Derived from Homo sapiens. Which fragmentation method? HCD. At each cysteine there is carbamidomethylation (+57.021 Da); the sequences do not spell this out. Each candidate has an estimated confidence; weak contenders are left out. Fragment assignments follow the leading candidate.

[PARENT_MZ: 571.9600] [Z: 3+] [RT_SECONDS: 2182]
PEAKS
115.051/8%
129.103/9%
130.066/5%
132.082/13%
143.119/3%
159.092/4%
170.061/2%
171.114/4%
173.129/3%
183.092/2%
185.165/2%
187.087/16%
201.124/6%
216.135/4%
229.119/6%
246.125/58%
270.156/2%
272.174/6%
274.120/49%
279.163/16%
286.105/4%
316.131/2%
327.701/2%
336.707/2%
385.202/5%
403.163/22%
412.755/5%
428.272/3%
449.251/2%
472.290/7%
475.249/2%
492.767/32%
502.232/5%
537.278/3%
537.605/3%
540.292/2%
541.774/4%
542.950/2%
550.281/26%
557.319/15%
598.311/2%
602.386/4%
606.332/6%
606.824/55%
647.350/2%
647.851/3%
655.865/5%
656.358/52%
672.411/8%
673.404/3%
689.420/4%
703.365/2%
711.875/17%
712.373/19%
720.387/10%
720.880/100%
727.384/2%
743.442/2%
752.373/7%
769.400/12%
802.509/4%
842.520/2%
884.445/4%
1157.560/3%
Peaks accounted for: y2 +PR (272.17), y3 +R (428.27), y4 +E (557.32), y4++ (279.16), y6 +PD (769.40), y6++ (385.20), y7++ +K (449.25), y8++ +S (492.77), y9++ +N[+0.9840] (550.28), y10++ +I (606.82), y11++ +V (656.36), y12++ +E (720.88), y13+++ +W (542.95), b2 +SW (274.12), b3 +E (403.16), b4 +V (502.23), b10 (1157.56), y4-NH3 (540.29), y4-H2O++ (270.16), y6-NH3 (752.37), y10-NH3++ (598.31), y11-H2O++ (647.35), y12-H2O++ (711.88), y12-NH3++ (712.37), a2 (246.13), internal-EV-CO (201.12), internal-SK (216.14), internal-EV (229.12), internal-WE (316.13), immonium W (159.09), y11-H2O++ isotope (647.85)
Assignment: SWEVIN[+0.9840]SKPDERPR, very strong
PTMs: deamidation on N6 | Formula: C74H116N22O25 | Bonds covered: 11 of 13 | Organism: Homo sapiens